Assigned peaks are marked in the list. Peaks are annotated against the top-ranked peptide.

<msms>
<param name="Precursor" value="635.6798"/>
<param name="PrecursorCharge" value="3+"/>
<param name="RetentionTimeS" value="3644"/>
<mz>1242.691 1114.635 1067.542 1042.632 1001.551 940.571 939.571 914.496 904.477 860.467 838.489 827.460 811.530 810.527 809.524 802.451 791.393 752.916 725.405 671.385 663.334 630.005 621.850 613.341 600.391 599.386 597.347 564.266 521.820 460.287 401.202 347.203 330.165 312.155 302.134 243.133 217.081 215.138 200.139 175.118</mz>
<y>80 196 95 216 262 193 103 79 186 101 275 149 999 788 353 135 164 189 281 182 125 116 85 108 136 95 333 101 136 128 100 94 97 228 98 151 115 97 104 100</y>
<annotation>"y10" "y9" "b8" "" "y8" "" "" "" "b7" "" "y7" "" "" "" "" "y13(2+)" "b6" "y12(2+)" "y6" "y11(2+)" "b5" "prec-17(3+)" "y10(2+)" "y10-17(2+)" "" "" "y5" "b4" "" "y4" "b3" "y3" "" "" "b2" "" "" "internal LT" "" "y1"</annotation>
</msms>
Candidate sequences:
* K[+58.0055]DVYVQLYLQHLTAR, 75%

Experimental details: In terms of species, the sample is from Homo sapiens. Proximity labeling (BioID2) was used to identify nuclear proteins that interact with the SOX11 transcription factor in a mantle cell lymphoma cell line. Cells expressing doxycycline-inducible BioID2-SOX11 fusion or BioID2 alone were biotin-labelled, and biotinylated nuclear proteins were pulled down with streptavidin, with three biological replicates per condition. The sample: strain: JVM2; material: nuclear protein extract; genotype: BioID2 only (control); treatment: doxycycline 0.1 ug/mL and biotin 50 uM; time: 24 h; extract: streptavidin pull-down of biotinylated proteins. Protease: trypsin. Spectra were recorded on Orbitrap Fusion Lumos using HCD fragmentation.